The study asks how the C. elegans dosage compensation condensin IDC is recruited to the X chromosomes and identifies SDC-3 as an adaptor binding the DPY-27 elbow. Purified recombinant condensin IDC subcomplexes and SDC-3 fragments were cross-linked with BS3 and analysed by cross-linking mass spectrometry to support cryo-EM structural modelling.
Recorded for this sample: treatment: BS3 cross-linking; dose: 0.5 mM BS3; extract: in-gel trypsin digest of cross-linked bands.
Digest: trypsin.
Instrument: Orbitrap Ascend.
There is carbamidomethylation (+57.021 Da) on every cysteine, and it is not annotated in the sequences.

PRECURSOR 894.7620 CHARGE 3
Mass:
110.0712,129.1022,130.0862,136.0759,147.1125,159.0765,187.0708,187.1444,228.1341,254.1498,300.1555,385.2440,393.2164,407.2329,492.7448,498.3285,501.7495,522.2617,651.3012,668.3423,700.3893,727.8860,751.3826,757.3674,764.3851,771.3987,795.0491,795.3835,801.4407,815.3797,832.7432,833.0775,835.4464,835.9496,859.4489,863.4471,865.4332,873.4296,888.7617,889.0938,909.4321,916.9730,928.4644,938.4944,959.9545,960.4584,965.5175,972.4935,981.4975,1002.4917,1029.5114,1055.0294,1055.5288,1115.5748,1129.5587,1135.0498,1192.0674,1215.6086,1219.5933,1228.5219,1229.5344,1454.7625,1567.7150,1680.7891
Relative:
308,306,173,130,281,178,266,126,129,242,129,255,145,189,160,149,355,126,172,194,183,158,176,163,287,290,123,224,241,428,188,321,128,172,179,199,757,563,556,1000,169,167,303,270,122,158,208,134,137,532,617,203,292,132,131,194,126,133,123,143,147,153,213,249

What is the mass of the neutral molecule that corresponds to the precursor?
Evaluating 3 × (m/z − 1.00728) gives 2681.264 Da.

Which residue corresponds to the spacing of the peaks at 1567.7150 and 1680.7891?
Here the gap is 113.0741, a match for leucine or isoleucine (L/I) with its residue mass of 113.0841.

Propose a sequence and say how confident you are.
GELNCFEYKSPLEIHTIEDM[Oxidation]IK [99%]

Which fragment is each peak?
* 147.1125 = y1
* 407.2329 = y3
* 522.2617 = y4
* 651.3012 = y5
* 764.3851 = y6
* 865.4332 = y7
* 1002.4917 = y8
* 501.7495 = y8^2
* 1115.5748 = y9
* 1454.7625 = y12
* 727.8860 = y12^2
* 771.3987 = y13^2
* 835.4464 = y14^2
* 916.9730 = y15^2
* 981.4975 = y16^2
* 1055.0294 = y17^2
* 1135.0498 = y18^2
* 1192.0674 = y19^2
* 795.0491 = y19^3
* 832.7432 = y20^3
* 187.0708 = b2
* 300.1555 = b3
* 1228.5219 = b10
* 1567.7150 = b13
* 1680.7891 = b14
* 909.4321 = b15^2
* 959.9545 = b16^2
* 129.1022 = y1-H2O
* 130.0862 = y1-NH3
* 700.3893 = y6-CH4SO
* 938.4944 = y8-CH4SO
* 492.7448 = y8-H2O^2
* 972.4935 = y16-H2O^2
* 159.0765 = a2
* 873.4296 = parent-CH4SO^3
* 888.7617 = parent-H2O^3
* 889.0938 = parent-NH3^3
* 228.1341 = int. LN
* 110.0712 = imm. H
* 136.0759 = imm. Y
* 795.3835 = y19^3 isotope
* 833.0775 = y20^3 isotope
* 835.9496 = y14^2 isotope
* 960.4584 = b16^2 isotope
* 1055.5288 = y17^2 isotope
* 1229.5344 = b10 isotope